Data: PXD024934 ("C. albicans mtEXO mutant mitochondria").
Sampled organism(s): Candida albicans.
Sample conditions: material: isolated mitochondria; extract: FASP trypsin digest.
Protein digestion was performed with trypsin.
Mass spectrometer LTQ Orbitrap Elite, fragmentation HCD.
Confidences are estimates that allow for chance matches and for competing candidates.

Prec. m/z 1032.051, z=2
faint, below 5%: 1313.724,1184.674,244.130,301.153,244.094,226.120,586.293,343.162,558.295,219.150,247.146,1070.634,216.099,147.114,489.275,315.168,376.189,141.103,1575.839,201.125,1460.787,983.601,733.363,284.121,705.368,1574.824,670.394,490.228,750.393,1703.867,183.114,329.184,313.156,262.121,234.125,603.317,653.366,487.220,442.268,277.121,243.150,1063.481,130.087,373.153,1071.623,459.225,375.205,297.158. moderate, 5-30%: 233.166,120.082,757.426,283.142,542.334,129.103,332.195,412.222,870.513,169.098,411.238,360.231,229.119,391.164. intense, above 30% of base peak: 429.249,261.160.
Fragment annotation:
mz,ion
120.082,immonium F
129.103,y1-H2O
130.087,y1-NH3
141.103,int(PA-CO)
147.114,y1
169.098,int(PA)
183.114,int(SL-H2O)
201.125,int(SL)
216.099,int(SQ)
219.150,int(FV-CO)
229.119,int(VE)
233.166,a2
234.125,int(NF-CO)
243.150,b2-H2O
244.094,int(EN)
244.130,y2-NH3
247.146,int(FV)
261.160,b2
262.121,int(NF)
277.121,int(FE)
283.142,int(PAN)
315.168,y3-NH3
329.184,int(LSQ)
332.195,y3
343.162,int(VEN)
360.231,b3
373.153,int(ENF-H2O)
376.189,int(FVE)
391.164,int(ENF)
411.238,y4-H2O
412.222,y4-NH3
429.249,y4
442.268,int(LLSQ)
489.275,b4
542.334,y5
586.293,b5-NH3
603.317,b5
653.366,y6-NH3
670.394,y6
733.363,b6-NH3
750.393,b6
757.426,y7
870.513,y8
983.601,y9
1063.481,b9-NH3
1070.634,y10
1184.674,y11
1313.724,y12
1460.787,y13
1574.824,y14
1575.839,y14 13C
1703.867,y15
Peptide: LFVENFENSLLSQIPANK (0.98)
Modified residues: none; Elemental formula: C94H147N23O29; Monoisotopic mass: 2062.0735 Da; Cleavages seen: 15 of 17; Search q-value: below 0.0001; Species: Candida albicans; Residues whose order the peaks leave open: L1-F2, A16-N17